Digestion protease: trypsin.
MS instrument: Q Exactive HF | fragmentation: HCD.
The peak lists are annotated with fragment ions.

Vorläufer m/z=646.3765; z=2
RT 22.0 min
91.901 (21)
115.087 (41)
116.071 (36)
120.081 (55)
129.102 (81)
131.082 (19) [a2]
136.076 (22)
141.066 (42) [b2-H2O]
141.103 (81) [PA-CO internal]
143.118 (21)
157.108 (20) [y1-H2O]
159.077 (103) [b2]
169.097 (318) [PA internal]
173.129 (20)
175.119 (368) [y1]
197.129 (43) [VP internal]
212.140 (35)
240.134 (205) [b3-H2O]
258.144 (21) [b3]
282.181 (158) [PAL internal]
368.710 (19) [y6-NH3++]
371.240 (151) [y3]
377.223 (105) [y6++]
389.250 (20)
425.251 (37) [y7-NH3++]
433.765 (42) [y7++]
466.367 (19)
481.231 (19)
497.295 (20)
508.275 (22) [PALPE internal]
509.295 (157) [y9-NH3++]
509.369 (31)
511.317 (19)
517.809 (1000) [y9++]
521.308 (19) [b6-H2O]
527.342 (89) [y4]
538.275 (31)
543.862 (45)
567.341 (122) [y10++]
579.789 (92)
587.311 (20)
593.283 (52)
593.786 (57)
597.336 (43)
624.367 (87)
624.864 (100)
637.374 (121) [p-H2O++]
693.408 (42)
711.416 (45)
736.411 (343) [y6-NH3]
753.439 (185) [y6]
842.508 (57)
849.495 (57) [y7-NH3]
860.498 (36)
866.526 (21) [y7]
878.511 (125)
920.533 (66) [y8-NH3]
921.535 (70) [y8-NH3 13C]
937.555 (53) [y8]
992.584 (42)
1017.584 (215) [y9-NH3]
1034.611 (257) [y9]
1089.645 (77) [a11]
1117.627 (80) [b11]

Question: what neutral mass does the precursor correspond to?
Take the m/z, subtract 1.00728, multiply what remains by 2, and you get 1290.738 Da.

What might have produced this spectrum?
GTVPALPERPVR
Probability correct: 99%